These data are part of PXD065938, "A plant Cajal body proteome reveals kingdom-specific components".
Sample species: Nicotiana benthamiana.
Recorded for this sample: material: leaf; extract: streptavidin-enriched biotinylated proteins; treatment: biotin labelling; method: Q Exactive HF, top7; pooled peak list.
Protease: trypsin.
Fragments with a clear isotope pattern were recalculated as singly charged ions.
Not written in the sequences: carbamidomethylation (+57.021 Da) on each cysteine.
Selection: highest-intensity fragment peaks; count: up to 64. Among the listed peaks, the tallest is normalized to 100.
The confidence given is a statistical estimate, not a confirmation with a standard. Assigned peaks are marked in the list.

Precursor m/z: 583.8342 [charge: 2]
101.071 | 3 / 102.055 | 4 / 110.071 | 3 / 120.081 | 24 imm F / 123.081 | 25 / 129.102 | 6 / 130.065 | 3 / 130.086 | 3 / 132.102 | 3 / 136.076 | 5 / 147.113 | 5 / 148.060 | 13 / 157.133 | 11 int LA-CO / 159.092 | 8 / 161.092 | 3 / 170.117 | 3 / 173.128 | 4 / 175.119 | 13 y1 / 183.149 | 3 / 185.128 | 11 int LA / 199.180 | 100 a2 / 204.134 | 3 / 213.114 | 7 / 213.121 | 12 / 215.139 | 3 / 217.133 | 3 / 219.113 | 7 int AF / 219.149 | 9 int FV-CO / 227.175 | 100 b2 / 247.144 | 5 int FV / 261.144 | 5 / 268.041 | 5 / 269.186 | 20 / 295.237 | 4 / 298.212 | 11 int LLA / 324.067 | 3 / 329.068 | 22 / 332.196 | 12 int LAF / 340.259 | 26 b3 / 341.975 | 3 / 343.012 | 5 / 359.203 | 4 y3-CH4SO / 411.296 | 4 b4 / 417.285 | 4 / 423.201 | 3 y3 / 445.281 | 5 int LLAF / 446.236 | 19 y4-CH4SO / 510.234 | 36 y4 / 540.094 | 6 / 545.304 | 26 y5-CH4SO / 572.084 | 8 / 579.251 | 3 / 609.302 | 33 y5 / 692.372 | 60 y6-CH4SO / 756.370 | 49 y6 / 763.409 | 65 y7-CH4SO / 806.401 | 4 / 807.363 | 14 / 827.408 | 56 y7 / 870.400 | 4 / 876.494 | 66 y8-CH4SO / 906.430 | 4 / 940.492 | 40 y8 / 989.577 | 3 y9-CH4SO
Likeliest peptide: LLLAFVSTM[+15.9949]R
Match probability: 0.99
Alternatives: n/a
Modified residues: oxidation on M9
Calculated mass: 1165.6529 Da
Bond coverage: 7 of 9
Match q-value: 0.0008